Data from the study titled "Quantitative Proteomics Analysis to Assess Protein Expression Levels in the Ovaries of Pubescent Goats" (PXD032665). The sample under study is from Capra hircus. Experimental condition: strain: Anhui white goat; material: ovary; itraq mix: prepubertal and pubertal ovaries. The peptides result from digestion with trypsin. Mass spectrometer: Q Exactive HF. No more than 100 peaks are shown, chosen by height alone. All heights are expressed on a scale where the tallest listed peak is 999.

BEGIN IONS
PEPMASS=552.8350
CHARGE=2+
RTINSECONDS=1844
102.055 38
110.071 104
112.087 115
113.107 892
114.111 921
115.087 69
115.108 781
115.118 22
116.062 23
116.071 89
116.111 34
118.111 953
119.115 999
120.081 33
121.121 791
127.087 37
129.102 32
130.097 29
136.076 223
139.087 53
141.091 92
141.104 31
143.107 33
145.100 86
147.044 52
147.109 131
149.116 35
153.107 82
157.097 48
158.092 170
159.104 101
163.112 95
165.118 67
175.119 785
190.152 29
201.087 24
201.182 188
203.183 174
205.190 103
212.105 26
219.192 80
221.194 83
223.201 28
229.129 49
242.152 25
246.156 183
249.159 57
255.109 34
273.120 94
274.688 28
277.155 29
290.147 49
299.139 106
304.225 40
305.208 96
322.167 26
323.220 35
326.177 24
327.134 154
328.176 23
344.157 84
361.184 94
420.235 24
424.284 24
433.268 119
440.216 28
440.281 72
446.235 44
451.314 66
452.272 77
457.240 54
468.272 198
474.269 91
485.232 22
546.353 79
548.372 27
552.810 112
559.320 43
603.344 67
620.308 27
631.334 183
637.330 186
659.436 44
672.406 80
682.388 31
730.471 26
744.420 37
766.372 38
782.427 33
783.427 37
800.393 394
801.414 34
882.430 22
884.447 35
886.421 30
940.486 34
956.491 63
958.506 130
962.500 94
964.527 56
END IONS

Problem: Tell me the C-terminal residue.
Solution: The residue is arginine (R).

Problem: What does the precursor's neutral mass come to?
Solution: Using (m/z − 1.00728) × 2, the mass is 1103.655 Da.

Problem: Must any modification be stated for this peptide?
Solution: Yes. Modification(s): an iTRAQ 8-plex tag on the N-terminus.

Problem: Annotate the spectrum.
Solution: 102.055 -> imm(E), 112.087 -> imm(R-NH3), 113.107 -> tag reporter, 114.111 -> tag reporter, 115.108 -> tag reporter, 115.118 -> tag reporter, 116.111 -> tag reporter, 118.111 -> tag reporter, 119.115 -> tag reporter, 121.121 -> tag reporter, 158.092 -> y1-NH3, 175.119 -> y1, 229.129 -> y2-NH3, 246.156 -> y2, 433.268 -> b1, 446.235 -> y4, 546.353 -> b2, 559.320 -> y5, 659.436 -> b3, 672.406 -> y6, 730.471 -> b4

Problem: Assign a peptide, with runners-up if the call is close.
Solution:
#1 (+304.21)-QLIAEAR (0.95)